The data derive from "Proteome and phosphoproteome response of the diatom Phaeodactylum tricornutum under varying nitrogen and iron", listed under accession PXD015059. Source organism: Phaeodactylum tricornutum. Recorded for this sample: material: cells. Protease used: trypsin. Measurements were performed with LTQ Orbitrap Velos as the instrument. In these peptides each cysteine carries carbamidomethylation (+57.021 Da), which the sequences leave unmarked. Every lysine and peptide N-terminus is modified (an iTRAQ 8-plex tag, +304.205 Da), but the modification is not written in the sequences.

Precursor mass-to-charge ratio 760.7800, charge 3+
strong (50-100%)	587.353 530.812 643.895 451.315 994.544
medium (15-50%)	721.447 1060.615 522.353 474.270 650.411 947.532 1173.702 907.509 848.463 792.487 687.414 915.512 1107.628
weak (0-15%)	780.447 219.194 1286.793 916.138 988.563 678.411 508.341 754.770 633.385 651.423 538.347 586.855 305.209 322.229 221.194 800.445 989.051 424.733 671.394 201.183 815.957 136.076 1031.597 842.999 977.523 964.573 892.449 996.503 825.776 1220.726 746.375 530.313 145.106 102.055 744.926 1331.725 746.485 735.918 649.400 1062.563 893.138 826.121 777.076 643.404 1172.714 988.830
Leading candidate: ESDLVVLLISDAAQAK
Chance of being right: 0.99
Elemental formula: C87[13C]14H174N24[15N]2O32; Calculated mass: 2279.3198 Da; Error: -0.7 ppm; Bonds covered: 12 of 15; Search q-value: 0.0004; Stretches of unproven order: E1-S2, D3-V5
Fragment annotation: 451.315 [y1]; 522.353 [y2]; 650.411 [y3]; 721.447 [y4]; 792.487 [y5]; 907.509 [y6]; 994.544 [y7]; 1107.628 [y8]; 587.353 [y14^3+]; 848.463 [b5]; 947.532 [b6]; 1060.615 [b7]; 1173.702 [b8]; 1286.793 [b9]; 633.385 [y3-NH3]; 977.523 [y7-NH3]; 754.770 [precursor-H2O^3+]; 102.055 [immonium E]; 305.209 [intact tag]